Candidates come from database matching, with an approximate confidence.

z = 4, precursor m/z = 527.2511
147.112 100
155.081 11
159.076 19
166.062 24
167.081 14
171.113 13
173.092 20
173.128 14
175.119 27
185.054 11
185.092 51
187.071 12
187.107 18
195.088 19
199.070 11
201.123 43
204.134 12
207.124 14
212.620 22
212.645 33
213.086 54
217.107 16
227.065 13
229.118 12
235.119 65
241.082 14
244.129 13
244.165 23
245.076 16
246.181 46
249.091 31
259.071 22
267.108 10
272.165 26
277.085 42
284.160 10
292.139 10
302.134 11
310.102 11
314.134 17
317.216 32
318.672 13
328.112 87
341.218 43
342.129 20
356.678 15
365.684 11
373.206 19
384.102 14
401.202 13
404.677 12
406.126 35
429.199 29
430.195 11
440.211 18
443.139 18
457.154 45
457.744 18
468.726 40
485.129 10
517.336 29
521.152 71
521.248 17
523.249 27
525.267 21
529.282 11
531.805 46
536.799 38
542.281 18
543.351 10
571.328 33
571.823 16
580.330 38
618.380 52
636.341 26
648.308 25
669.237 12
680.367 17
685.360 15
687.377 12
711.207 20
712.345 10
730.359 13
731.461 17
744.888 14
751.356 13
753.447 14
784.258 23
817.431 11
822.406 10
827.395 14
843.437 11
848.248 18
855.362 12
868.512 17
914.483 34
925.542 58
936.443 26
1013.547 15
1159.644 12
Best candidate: M[Oxidation]EEDPDDVPHGHITSLAVK
Est. probability: 0.99
Chemical formula: C89H140N24O33S
Precursor mass error: +0.8 ppm
Matched intensity: 46%
Bonds covered: 16 of 18
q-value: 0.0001
Taxon: Homo sapiens
Measured neutral mass: 2104.975 Da
Fragment matches:
- y1, 147.11
- b2-CH4SO, 213.09
- y2, 246.18
- a2, 249.09
- b2-H2O, 259.07
- b2, 277.09
- internal PHG, 292.14
- y3, 317.22
- internal DPD, 328.11
- b3-CH4SO, 342.13
- internal TSLA, 373.21
- b3, 406.13
- internal PHGH, 429.20
- internal DPDD, 443.14
- b4-CH4SO, 457.15
- y5, 517.34
- b4, 521.15
- y15^3+, 529.28
- y10^2+, 531.81
- internal PHGHI, 542.28
- y11-H2O^2+, 571.33
- y11-NH3^2+, 571.82
- y11^2+, 580.33
- y6, 618.38
- b6-CH4SO, 669.24
- y13^2+, 687.38
- y7, 731.46
- y14^2+, 744.89
- b7-CH4SO, 784.26
- b7, 848.25
- y8, 868.51
- y9, 925.54
- y11, 1159.64

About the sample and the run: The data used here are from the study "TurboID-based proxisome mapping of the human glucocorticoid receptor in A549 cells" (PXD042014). The sample was obtained from Homo sapiens. Digestion protease: trypsin. How were the spectra acquired? On Q Exactive HF, using HCD.